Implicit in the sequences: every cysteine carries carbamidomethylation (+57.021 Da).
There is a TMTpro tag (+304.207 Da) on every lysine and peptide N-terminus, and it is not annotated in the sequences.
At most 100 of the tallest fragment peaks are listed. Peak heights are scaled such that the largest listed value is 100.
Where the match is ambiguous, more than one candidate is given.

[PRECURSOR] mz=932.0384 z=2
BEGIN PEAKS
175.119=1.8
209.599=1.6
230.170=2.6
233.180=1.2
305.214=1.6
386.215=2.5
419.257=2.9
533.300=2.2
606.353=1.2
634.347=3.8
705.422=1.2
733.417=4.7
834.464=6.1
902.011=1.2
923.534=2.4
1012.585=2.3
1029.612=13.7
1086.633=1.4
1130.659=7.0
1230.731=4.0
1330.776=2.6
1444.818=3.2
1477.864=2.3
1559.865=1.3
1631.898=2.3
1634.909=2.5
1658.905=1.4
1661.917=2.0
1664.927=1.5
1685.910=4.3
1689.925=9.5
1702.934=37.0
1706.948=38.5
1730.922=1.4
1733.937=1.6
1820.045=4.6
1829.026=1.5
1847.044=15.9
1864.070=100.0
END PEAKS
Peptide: NNTVTPGGKPNR
Probability: 0.99
Modified residues: only the fixed ones
Molecular formula: C67[13C]14H137N21[15N]4O24
Calculated monoisotopic mass: 1862.0619 Da
Precursor error: +0.2 ppm
Share of listed intensity explained: 20%
Protein: Large ribosomal subunit protein eL33 (RPL35A, A0A9F3W0L4)
Residues: 55-66
Taxon: Python bivittatus
Fragment matches:
y1	175.119
y3	386.215
y7	1029.612
y8	1130.659
y10	1330.776
y11	1444.818
b1	419.257
b2	533.300
b3	634.347
b4	733.417
b5	834.464
b9	1477.864
y7-NH3	1012.585
a3	606.353
a4	705.422
cleaved tag	305.214

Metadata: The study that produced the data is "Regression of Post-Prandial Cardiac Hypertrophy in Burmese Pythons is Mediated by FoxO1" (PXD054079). Organism(s): Python bivittatus. Sample details: material: heart ventricle tissue; mixed: pooled feeding timepoints (TMT multiplex). Peptides were produced with trypsin as the protease. Instrument for these spectra: Q Exactive HF-X. Fragment peaks have been charge-reduced to 1+ wherever their charge could be determined.